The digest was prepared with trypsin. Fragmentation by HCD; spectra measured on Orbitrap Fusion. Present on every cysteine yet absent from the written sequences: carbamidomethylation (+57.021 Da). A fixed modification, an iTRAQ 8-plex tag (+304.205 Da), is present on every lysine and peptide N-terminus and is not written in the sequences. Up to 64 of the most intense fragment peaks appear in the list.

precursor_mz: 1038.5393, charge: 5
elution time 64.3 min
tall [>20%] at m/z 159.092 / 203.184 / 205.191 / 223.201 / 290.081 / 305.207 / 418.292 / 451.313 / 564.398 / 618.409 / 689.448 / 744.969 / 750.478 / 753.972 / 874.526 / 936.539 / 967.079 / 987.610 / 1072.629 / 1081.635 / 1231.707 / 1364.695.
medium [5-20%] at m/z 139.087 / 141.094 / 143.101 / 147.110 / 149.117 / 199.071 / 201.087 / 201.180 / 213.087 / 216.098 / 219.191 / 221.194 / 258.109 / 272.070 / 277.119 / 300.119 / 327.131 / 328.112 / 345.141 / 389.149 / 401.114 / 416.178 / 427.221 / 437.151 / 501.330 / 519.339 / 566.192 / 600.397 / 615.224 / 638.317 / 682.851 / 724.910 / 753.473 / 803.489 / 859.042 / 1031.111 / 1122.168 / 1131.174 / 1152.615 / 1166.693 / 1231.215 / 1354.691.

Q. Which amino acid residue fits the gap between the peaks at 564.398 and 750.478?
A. The distance between the peaks is 186.080, which fits the residue mass of tryptophan (W), 186.079.

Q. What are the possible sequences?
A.
#1 LTVAGGAISKPLTDQTVAESQEAVFECEVANPDSEGEWLK - firm, 99%

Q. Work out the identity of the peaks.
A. 159.092 W immonium, 201.087 int. AE, 213.087 int. PD, 216.098 int. SQ, 258.109 int. QE, 272.070 int. EC-H2O, 277.119 int. FE, 290.081 int. EC, 300.119 int. PDS, 327.131 int. NPD, 345.141 int. TDQ, 389.149 int. CEV, 416.178 int. AESQ, 418.292 b1+, 437.151 int. FEC, 451.313 y1+, 501.330 b2-H2O+, 519.339 b2+, 564.398 y2+, 566.192 int. FECE, 600.397 b3-H2O+, 615.224 int. PDSEGE, 618.409 b3+, 682.851 y9++, 689.448 b4+, 744.969 b10-H2O++, 750.478 y3+, 753.972 b10++, 803.489 b6+, 859.042 b12++, 874.526 b7+, 936.539 y5+, 967.079 b14++, 987.610 b8+, 1031.111 b15++, 1072.629 b16-H2O++, 1081.635 b16++, 1122.168 b17-H2O++, 1131.174 b17++, 1152.615 y7+, 1166.693 b18++, 1231.215 b19++, 1231.707 b19++ 13C, 1364.695 y9+

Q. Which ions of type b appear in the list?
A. b1, b2, b3, b4, b6, b7, b8, b10, b12, b14, b15, b16, b17, b18 and b19.

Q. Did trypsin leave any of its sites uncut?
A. No missed sites.

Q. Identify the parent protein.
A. Titin (A0A8D0P1X1), residues 2565 to 2604; number of other genes with the same peptide: 31.

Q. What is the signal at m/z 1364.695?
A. m/z 1364.695, ion y9+, the last 9 residues (PDSEGEWLK), charge 1+.